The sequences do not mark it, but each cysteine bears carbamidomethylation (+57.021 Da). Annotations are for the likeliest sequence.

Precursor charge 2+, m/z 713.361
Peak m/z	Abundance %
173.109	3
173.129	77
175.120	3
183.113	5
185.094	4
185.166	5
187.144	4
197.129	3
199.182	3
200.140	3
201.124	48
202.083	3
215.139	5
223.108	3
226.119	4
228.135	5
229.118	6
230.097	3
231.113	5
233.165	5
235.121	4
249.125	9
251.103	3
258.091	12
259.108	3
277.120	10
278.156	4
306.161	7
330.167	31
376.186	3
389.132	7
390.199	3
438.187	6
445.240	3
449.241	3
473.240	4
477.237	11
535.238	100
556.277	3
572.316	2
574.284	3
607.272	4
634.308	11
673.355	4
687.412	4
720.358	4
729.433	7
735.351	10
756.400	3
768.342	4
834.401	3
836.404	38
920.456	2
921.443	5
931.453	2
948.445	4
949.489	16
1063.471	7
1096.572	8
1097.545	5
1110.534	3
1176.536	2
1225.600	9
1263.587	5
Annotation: y2 at 278.156, y3 at 438.187, y4 at 535.238, y5 at 634.308, y6 at 735.351, y7 at 836.404, y8 at 949.489, y10 at 1225.600, b2 at 201.124, b3 at 330.167, b4 at 477.237, b2-H2O at 183.113, b5-H2O at 572.316, b6-H2O at 673.355, a2 at 173.129, a4 at 449.241, IT-CO internal at 187.144, VP internal at 197.129, IT internal at 215.139, VE internal at 229.118, PC-CO internal at 230.097, EF-CO internal at 249.125, PC internal at 258.091, EF-H2O internal at 259.108, EF internal at 277.120, VEF internal at 376.186, PCM internal at 389.132
Suggested sequence: TVEFITTVPCMK
Certainty: 0.99
Calculated monoisotopic mass: 1424.7044 Da; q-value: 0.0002; Precursor neutral mass: 1424.707 Da; Residues whose order the peaks leave open: T1-V2, M11-K12

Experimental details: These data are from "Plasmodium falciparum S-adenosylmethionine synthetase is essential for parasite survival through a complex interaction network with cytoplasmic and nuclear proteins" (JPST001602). Experimental condition: organism: Plasmodium falciparum; strain: NF54; extract: streptavidin pull-down of biotinylated proteins; method: nanoLC-MS/MS Orbitrap Exploris 480 DDA positive mode. The enzyme used for digestion was trypsin. Fragmentation type: HCD.